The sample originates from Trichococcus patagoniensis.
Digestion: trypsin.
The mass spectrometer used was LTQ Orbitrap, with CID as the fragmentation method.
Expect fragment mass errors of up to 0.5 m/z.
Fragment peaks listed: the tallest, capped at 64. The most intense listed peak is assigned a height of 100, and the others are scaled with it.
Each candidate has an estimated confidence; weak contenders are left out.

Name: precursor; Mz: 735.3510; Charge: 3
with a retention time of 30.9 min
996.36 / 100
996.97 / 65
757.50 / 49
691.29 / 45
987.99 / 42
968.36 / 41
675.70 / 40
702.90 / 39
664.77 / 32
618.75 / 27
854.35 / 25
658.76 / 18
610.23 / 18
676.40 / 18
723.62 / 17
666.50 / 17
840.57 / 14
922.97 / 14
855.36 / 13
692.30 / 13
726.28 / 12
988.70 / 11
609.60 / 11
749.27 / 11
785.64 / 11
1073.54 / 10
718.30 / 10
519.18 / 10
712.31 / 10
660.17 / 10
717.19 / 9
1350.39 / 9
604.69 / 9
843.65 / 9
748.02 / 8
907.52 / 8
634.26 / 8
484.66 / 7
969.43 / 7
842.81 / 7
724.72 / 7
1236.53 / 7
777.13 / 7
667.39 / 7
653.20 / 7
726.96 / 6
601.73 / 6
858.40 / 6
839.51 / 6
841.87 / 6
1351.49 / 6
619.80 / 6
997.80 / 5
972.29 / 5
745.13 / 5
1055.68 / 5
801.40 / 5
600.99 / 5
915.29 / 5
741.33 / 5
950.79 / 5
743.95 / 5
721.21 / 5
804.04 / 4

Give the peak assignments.
519.18 (y(4)); 634.26 (y(5)); 691.29 (y(6)); 854.35 (y(7)); 968.36 (y(8)); 745.13 (y(12)^2); 801.40 (y(13)^2); 858.40 (y(14)^2); 922.97 (y(15)^2); 996.36 (y(16)^2); 664.77 (y(16)^3); 1073.54 (b(9)); 1236.53 (b(10)); 618.75 (b(10)^2); 675.70 (b(11)^2); 757.50 (b(12)^2); 843.65 (b(14)^2); 907.52 (b(15)^2); 972.29 (b(16)^2); 692.30 (y(6) 13C); 855.36 (y(7) 13C)

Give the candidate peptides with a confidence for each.
1. LVFENLRNSYNYGDQESR	near certain

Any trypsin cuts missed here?
Yes, 1; the enzyme did not cut after R7.

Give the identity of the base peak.
Ion: y(16)^2. m/z: 996.36. Corresponds to the last 16 residues (FENLRNSYNYGDQESR), charge 2+.